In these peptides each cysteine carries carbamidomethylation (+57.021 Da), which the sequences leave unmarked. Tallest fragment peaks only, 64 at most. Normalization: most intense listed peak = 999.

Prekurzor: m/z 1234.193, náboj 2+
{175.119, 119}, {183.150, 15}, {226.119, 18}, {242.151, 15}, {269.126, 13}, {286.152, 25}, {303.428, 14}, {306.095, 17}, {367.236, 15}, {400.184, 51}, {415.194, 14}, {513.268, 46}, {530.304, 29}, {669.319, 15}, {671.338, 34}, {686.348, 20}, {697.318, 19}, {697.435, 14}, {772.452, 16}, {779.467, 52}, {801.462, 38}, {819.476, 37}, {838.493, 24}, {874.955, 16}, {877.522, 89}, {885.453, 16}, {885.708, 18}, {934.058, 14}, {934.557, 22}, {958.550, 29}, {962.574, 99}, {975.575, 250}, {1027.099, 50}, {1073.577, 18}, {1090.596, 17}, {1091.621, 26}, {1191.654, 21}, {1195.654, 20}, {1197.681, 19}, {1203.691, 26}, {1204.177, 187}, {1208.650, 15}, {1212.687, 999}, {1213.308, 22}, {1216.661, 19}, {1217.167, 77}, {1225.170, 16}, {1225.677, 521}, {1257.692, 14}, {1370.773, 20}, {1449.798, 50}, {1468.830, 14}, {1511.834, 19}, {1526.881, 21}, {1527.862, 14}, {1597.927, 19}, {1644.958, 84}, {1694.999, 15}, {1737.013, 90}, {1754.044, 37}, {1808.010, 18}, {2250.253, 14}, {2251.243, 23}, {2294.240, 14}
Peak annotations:
175.119 → y_1 +R
975.575 → y_8
1090.596 → y_9 +D
1203.691 → y_10 +I
772.452 → y_14++
1754.044 → y_16 +PI
877.522 → y_16++
934.058 → y_17++ +L
962.574 → y_18++ +G
1027.099 → y_19++ +E
1091.621 → y_20++ +E
286.152 → b_2 +NK[Carbamyl]
415.194 → b_3 +E
958.550 → y_8-NH3
1073.577 → y_9-NH3
1257.692 → y_11-NH3
1370.773 → y_12-NH3
1526.881 → y_14-NH3
1737.013 → y_16-NH3
269.126 → b_2-NH3
697.318 → b_6-NH3
1225.170 → precursor-H2O++
1225.677 → precursor-NH3++
367.236 → int PIGV
934.557 → y_17++ 13C
Candidate sequences:
1) NK[Carbamyl]EEGLPIGVIAIDSIFSPIRR, probability 0.20
2) [Carbamyl]-NKEEGLPIGVIAIDSIFSPIRR, probability 0.20

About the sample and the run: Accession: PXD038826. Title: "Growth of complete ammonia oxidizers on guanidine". The biological source of the sample is Candidatus Nitrospira inopinata. Protein digestion was performed with trypsin. Precursors were fragmented using HCD; instrument: Q Exactive HF.